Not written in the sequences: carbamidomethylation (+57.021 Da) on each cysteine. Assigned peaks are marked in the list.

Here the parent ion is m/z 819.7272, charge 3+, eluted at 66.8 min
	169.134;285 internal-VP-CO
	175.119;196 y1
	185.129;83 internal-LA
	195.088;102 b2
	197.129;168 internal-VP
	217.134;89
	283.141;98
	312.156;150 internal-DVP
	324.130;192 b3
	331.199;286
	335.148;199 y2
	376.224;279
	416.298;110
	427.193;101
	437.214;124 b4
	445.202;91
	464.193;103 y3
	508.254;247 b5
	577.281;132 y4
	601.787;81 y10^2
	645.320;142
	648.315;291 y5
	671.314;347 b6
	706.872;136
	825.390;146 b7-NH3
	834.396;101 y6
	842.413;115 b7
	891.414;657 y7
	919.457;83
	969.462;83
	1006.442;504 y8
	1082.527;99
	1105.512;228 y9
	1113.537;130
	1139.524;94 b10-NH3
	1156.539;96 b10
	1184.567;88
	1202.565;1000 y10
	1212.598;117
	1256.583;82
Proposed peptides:
  GHELAYK(carb)QADVPVDGWALECR (confidence 90%)
Formula: C107H161N31O34S; Monoisotopic mass: 2456.1543 Da; Share of listed intensity explained: 74%; Backbone bonds with an ion: 17 of 20; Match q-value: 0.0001; Protein: Propionyl-CoA carboxylase alpha chain, mitochondrial (DPMN_138067, A0A9D4JEA1); Organism: Dreissena polymorpha; Residues whose order the peaks leave open: G1-H2, Q8-D10

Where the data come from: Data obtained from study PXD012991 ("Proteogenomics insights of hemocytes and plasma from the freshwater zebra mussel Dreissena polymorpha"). Organism of origin: Dreissena polymorpha. Proteolysis: trypsin. Instrument | Q Exactive.